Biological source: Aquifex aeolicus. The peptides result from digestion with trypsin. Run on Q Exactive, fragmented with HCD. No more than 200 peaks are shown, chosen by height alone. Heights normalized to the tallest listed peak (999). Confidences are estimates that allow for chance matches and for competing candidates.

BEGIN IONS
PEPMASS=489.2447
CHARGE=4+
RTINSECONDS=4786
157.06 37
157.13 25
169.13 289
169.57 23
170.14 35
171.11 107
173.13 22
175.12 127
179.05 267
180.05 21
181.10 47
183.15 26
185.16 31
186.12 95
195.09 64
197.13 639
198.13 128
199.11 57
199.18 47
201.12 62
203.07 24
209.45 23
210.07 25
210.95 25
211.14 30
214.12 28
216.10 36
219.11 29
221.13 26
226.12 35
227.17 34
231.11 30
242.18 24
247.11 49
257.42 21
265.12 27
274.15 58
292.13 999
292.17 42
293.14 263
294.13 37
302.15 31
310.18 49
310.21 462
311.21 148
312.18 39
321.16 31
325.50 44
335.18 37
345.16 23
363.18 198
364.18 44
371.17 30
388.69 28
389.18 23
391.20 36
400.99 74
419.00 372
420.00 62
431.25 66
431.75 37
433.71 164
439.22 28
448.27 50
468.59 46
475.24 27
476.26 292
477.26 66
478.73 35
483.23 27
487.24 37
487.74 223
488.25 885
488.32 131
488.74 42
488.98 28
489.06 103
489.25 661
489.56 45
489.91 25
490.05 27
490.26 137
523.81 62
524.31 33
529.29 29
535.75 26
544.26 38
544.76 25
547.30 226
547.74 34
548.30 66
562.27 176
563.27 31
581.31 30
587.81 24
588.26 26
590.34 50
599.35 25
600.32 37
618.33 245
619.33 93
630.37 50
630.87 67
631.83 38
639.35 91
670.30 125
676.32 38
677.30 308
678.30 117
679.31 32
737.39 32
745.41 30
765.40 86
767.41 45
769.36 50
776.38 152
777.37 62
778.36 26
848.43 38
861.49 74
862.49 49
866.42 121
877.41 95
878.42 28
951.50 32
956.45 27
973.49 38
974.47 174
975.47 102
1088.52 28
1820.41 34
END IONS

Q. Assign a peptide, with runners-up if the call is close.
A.
#1 HGPAIAAFTNPTVN[Deamidated]SYHR	99%

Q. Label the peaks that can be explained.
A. 175.12 [y1 +R]; 312.18 [y2 +H]; 475.24 [y3 +Y]; 562.27 [y4 +S]; 677.30 [y5 +N[Deamidated]]; 776.38 [y6 +V]; 388.69 [y6^2]; 877.41 [y7 +T]; 439.22 [y7^2]; 974.47 [y8 +P]; 325.50 [y8^3]; 1088.52 [y9 +N]; 195.09 [b2 +HG]; 363.18 [b4 +PA]; 476.26 [b5 +I]; 547.30 [b6 +A]; 274.15 [b6^2]; 618.33 [b7 +A]; 765.40 [b8 +F]; 544.26 [y4-18]; 956.45 [y8-18]; 478.73 [y8-18^2]; 535.75 [y9-18^2]; 529.29 [b6-18]; 335.18 [a4]; 448.27 [a5]; 590.34 [a7]; 226.12 [internal GPA]; 391.20 [internal AAFT]; 364.18 [b4 iso1]; 477.26 [b5 iso1]; 548.30 [b6 iso1]; 563.27 [y4 iso1]; 619.33 [b7 iso1]; 678.30 [y5 iso1]; 679.31 [y5 iso2]; 878.42 [y7 iso1]; 975.47 [y8 iso1]

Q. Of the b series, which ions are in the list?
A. b2, b4, b5, b6, b7 and b8.